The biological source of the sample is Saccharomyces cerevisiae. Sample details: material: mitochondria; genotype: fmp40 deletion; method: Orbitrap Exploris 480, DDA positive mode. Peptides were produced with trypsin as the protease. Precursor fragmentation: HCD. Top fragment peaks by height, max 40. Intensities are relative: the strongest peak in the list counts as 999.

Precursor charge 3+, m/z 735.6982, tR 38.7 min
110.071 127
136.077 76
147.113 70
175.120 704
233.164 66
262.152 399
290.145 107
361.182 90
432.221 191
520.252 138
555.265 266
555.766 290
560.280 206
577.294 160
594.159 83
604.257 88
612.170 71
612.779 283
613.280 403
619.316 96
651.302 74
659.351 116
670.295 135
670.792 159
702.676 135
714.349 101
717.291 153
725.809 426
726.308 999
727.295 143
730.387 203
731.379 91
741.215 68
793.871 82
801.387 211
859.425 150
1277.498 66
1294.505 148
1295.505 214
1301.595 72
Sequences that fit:
- VPEGHVWVTGDNLSHSLDSR (confidence 0.90)
Modifications: none | Chemical formula: C95H145N29O32 | Calculated mass: 2204.0610 Da | Mass error: +5.3 ppm | Cleavages seen: 8 of 19 | Protein match: Mitochondrial inner membrane protease subunit 1 (IMP1, P28627) | Protein's organism: Saccharomyces cerevisiae | Precursor neutral mass: 2204.073 Da
Peak identities: 110.071 -> immonium H | 175.120 -> y(1) | 262.152 -> y(2) | 520.252 -> b(5) | 577.294 -> y(5) | 619.316 -> b(6) | 651.302 -> y(12)++ | 714.349 -> y(6) | 793.871 -> y(14)++ | 801.387 -> y(7) | 1301.595 -> y(12)